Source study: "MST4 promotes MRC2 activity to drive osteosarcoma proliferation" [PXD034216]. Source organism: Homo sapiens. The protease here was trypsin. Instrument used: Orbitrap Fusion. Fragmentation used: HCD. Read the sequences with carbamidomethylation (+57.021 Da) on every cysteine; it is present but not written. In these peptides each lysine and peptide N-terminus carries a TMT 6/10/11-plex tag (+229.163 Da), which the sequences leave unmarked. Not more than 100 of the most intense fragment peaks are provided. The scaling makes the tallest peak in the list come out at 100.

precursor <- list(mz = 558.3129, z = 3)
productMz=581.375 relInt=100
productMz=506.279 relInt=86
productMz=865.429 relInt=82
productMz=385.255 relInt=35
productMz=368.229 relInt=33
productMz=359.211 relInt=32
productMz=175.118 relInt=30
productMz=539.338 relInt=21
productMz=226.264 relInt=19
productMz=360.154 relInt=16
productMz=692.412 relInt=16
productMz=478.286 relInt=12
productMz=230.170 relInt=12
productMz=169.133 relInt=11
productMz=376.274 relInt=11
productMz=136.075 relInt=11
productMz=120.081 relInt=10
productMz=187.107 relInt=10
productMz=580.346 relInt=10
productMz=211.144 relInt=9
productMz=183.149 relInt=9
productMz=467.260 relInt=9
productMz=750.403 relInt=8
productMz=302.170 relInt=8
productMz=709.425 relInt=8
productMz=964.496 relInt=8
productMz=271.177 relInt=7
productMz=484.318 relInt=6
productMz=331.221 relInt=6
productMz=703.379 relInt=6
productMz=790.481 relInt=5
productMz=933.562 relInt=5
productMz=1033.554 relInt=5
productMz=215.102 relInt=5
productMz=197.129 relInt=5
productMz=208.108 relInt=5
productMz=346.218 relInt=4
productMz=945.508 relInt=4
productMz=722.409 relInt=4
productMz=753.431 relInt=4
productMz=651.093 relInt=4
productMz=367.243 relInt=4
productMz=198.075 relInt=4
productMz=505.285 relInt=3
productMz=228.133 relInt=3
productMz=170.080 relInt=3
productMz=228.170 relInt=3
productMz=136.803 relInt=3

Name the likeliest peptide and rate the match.
EFPFDVQPVPLR [99%]

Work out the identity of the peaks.
581.375 → y5
506.279 → b2
865.429 → b5
385.255 → y3
368.229 → y3-17
359.211 → b1
175.118 → y1
360.154 → int. PFD
692.412 → y6-17
478.286 → a2
230.170 → intact tag
169.133 → int. PV-28
120.081 → immonium F
187.107 → int. DV-28
211.144 → int. PL
183.149 → int. PL-28
750.403 → b4
709.425 → y6
964.496 → b6
271.177 → y2-17
484.318 → y4
331.221 → a1
215.102 → int. DV
197.129 → int. PV
722.409 → a4
367.243 → y3-18
228.133 → int. VQ

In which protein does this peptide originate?
Axin interactor, dorsalization-associated protein (AIDA, Q96BJ3), residues 107 to 118.

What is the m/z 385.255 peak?
Identity of m/z 385.255: y3 - the last 3 residues (PLR), charge 1+.

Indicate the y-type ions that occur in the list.
y1, y3, y4, y5 and y6.

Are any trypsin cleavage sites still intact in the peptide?
Missed sites: 0.